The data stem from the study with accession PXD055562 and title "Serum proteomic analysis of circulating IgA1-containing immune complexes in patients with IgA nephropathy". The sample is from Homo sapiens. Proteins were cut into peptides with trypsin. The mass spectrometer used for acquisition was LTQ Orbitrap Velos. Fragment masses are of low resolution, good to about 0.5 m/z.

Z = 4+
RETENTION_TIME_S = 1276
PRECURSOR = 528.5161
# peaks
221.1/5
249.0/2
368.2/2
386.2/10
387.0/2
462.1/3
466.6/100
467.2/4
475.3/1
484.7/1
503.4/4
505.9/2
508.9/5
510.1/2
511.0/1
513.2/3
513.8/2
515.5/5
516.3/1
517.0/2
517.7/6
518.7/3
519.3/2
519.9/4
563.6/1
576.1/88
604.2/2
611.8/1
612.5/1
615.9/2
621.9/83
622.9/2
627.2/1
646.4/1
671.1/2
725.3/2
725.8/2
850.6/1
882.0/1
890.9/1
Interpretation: TFHPLRSEAYNTFSERR - near certain, 99%
PTMs: none
Formula: C93H139N29O28
Calculated monoisotopic mass: 2110.0344 Da
Mass error: +0.4 ppm
Intensity explained: 52%
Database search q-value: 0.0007
Source protein: Coagulation factor V (F5, P12259)
Protein's organism: Homo sapiens
Marked peaks: [(576.1, "y14^3"), (621.9, "y15^3 +H"), (249.0, "b2 +TF"), (386.2, "b3 +H"), (221.1, "a2"), (387.0, "b3 M+1")]